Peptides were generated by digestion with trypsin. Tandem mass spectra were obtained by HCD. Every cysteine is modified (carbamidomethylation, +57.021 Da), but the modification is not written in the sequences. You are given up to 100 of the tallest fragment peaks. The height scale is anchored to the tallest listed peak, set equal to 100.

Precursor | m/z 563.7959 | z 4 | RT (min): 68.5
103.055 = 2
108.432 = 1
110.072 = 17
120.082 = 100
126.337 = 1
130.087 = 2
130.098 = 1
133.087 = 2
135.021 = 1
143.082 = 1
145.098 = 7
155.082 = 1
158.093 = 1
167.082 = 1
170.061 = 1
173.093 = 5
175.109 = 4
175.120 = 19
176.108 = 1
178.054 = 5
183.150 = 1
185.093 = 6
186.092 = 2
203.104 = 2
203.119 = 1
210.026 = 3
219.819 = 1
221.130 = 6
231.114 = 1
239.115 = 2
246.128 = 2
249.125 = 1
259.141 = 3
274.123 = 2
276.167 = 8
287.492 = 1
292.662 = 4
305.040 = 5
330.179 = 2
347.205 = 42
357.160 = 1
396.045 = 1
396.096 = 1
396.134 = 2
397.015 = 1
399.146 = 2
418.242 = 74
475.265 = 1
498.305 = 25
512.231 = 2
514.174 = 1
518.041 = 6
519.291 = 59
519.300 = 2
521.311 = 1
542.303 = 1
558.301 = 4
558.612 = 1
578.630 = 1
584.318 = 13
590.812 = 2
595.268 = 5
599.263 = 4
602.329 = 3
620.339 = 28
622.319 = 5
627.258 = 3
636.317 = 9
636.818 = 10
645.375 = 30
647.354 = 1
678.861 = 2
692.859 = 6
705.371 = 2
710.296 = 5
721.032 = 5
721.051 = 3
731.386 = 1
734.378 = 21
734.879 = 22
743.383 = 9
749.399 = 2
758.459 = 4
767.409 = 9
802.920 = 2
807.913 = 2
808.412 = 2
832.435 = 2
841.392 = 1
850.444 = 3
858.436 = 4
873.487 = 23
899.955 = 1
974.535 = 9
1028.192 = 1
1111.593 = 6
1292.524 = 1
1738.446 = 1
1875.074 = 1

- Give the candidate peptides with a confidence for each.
  RLLDFLDTHCITFTTAATR
Assignment confidence: firm, 99%

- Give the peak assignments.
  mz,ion
110.07,H immonium
120.08,F immonium
143.08,int(AA)
145.10,int(TA-CO)
155.08,int(TA-H2O)
158.09,y1-NH3
173.09,int(TA)
175.11,int(TT-CO)
175.12,y1
185.09,int(TT-H2O)
203.10,int(TT)
221.13,int(TF-CO)
231.11,int(TF-H2O)
239.12,int(TH)
246.13,int(CI-CO)
249.13,int(TF)
259.14,y2-NH3
274.12,int(CI)
276.17,y2
330.18,y3-NH3
347.21,y3
399.15,int(THC)
418.24,y4
498.31,b4
512.23,int(THCI)
514.17,int(DTHC)
519.29,y5
578.63,b14(3+)
602.33,y6-H2O
620.34,y6
636.32,b10(2+)
636.82,b10(2+) 13C
645.38,b5
692.86,b11(2+)
734.38,b12-H2O(2+)
734.88,b12-H2O(2+) 13C
743.38,b12(2+)
749.40,y7-H2O
758.46,b6
767.41,y7
807.91,b13-H2O(2+)
808.41,b13-NH3(2+)
850.44,y8-H2O
858.44,b14-H2O(2+)
873.49,b7
974.54,b8
1111.59,b9

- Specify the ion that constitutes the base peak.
  m/z 120.082, ion F immonium, the immonium ion of phenylalanine.

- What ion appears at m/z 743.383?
  Peak m/z 743.383 -> b12(2+): the first 12 residues (RLLDFLDTHCIT), charge 2+.

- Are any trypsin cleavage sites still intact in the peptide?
  The peptide has 1, after R1.